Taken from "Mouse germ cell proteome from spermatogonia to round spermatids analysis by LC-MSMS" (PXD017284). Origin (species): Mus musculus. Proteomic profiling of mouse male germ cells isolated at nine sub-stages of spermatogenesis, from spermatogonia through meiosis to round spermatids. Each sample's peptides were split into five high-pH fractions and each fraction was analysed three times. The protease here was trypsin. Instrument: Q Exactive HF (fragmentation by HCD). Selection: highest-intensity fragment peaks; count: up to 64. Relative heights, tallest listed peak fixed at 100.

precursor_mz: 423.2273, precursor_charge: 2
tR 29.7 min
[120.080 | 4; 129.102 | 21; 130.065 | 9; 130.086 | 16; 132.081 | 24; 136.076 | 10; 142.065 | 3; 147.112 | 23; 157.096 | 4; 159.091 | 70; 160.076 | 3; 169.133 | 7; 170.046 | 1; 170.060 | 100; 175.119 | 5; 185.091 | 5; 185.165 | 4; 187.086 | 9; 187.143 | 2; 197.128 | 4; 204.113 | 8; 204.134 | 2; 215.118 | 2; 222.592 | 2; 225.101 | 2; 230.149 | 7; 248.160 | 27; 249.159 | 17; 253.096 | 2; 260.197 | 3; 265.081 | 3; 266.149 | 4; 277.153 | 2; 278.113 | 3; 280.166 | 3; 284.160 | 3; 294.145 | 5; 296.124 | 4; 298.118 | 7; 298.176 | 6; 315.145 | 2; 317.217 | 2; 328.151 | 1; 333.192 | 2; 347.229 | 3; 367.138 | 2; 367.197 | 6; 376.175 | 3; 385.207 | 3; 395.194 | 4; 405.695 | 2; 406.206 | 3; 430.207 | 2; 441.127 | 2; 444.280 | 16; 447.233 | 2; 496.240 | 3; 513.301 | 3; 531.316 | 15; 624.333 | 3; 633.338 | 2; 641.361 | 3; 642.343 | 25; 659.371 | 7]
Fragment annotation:
* 147.112 = y1 +K
* 248.160 = y2 +T
* 347.229 = y3 +V
* 444.280 = y4 +P
* 531.316 = y5 +S
* 659.371 = y6 +Q
* 315.145 = b2 +WQ
* 129.102 = y1-H2O
* 130.086 = y1-NH3
* 230.149 = y2-H2O
* 513.301 = y5-H2O
* 641.361 = y6-H2O
* 642.343 = y6-NH3
* 298.118 = b2-NH3
* 157.096 = int SP-CO
* 169.133 = int PV-CO
* 185.091 = int SP
* 197.128 = int PV
* 266.149 = int SPV-H2O
* 280.166 = int PVT-H2O
* 284.160 = int SPV
* 298.176 = int PVT
* 385.207 = int SPVT
* 159.091 = W immonium
Candidate peptides:
* WQSPVTK (firm)
PTMs: none | Theoretical neutral mass: 844.4443 Da | Precursor mass error: -5.0 ppm | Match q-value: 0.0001 | From protein: Serine/arginine repetitive matrix protein 1 (Srrm1, Q52KI8) | Location: 548-554 | Organism: Mus musculus | Measured neutral mass: 844.440 Da | Order not fixed by the main ion series: none